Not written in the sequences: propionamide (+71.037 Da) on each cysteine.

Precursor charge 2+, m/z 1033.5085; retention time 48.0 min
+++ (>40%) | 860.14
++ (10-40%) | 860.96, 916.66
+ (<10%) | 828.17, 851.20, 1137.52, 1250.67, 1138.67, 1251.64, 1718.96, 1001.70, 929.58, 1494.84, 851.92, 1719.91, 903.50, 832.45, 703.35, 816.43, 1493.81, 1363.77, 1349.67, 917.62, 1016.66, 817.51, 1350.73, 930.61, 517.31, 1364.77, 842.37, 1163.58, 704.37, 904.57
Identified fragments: y16++ (860.14) | y17++ (916.66) | y16-H2O++ (851.20) | y10 (1137.52) | y11 (1250.67) | y10 isotope (1138.67) | y11 isotope (1251.64) | y16 (1718.96) | b9 (929.58) | y16 isotope (1719.91) | y8 (903.50) | y7 (832.45) | y6 (703.35) | b8 (816.43) | y14 (1493.81) | b13 (1363.77) | b10 (1016.66) | b8 isotope (817.51) | b9 isotope (930.61) | y4 (517.31) | b13 isotope (1364.77) | b11 (1163.58) | y6 isotope (704.37) | y8 isotope (904.57)
Ranking:
#1 YAIPQGSVISM[Oxidation]AEGEEIQK | confident
Modified residues: oxidation on M11 | Elemental formula: C89H144N22O32S | Calculated monoisotopic mass: 2065.0038 Da | Precursor mass error: -0.6 ppm | Intensity explained: 84% | Cleavages seen: 10 of 18 | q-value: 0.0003 | Observed mass: 2065.002 Da | Order taken from the database: Y1-A2, P4-Q5, G6-V8, G14-E15, E16-K19

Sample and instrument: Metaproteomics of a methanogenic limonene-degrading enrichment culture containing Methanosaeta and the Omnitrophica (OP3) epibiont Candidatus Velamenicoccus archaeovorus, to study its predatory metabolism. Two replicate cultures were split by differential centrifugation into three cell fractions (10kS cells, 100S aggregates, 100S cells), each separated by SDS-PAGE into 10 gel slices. Sample details: run type: fraction series; organism: Methanosaeta and Candidatus Velamenicoccus archaeovorus (enrichment culture); material: cells; medium: methanogenic medium with limonene as carbon source; fraction: gel slice 02. Proteolytic enzyme: trypsin. Spectra from LTQ Orbitrap Velos, fragmentation method CID. Fragment masses are of low resolution, good to about 0.5 m/z.